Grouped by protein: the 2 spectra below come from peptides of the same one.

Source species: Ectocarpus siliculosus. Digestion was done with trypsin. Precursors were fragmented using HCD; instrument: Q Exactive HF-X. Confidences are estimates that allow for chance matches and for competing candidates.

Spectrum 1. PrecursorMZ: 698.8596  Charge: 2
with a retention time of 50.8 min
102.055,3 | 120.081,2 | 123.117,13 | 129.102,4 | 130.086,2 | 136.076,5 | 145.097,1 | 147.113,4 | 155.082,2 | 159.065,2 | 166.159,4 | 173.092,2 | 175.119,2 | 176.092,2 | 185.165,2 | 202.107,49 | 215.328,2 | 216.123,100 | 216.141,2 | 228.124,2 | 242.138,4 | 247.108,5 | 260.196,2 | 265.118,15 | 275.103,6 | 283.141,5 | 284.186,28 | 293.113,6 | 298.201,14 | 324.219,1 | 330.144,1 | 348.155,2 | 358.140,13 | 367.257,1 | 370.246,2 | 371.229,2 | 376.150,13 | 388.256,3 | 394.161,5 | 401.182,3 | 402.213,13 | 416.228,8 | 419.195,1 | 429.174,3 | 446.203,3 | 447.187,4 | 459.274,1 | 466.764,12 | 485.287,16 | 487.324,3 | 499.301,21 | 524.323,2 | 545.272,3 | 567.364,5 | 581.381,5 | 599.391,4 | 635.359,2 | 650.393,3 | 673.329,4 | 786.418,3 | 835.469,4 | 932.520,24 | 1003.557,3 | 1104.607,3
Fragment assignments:
147.113,y1
260.196,y2
388.256,y3
487.324,y4
650.393,y5
835.469,y7
932.520,y8
466.764,y8^2
1003.557,y9
1104.607,y10
293.113,b2
394.161,b3
129.102,y1-H2O
130.086,y1-NH3
370.246,y3-H2O
371.229,y3-NH3
275.103,b2-H2O
376.150,b3-H2O
447.187,b4-H2O
102.055,a1
265.118,a2
283.141,internal-PGQ
446.203,internal-PGQY
545.272,internal-PGQYV
673.329,internal-PGQYVQ
136.076,Imm-Y
Proposed peptide: EYTAPGQYVQIK [99%]

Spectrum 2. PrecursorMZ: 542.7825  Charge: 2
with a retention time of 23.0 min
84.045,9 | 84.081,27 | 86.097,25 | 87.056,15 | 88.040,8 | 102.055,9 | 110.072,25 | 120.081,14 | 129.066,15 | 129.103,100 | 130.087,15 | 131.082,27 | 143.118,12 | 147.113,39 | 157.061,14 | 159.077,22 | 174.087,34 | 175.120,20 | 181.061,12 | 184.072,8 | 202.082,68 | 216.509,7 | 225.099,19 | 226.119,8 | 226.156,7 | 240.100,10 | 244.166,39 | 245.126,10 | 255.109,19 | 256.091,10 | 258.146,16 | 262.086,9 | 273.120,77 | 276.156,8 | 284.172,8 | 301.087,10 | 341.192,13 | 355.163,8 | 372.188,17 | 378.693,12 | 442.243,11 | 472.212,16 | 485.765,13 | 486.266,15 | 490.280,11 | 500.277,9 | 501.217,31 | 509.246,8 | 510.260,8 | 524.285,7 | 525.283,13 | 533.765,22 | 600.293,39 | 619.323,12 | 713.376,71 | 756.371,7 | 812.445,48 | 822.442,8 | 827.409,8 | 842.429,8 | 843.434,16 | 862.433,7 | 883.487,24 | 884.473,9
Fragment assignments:
147.113,y1
284.172,y2
341.192,y3
600.293,y5
713.376,y6
812.445,y7
883.487,y8
442.243,y8^2
485.765,y9^2
202.082,b2
273.120,b3
372.188,b4
129.103,y1-H2O
130.087,y1-NH3
184.072,b2-H2O
255.109,b3-H2O
256.091,b3-NH3
355.163,b4-NH3
87.056,a1
174.087,a2
245.126,a3
131.082,internal-SA-CO
159.077,internal-SA
258.146,internal-SAV
84.081,Imm-K-NH3
86.097,Imm-L/I
110.072,Imm-H
486.266,y9^2 isotope
Proposed peptide: NSAVLVC(cam)GHK [99%]

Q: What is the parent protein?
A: Oxidoreductase FAD/NAD(P)-binding domain-containing protein (Esi_0308_0003, D7FWK8).

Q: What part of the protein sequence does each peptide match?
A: EYTAPGQYVQIK (103-114), NSAVLVCGHK (283-292).

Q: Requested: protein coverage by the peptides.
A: Coverage 7% (22/316 residues).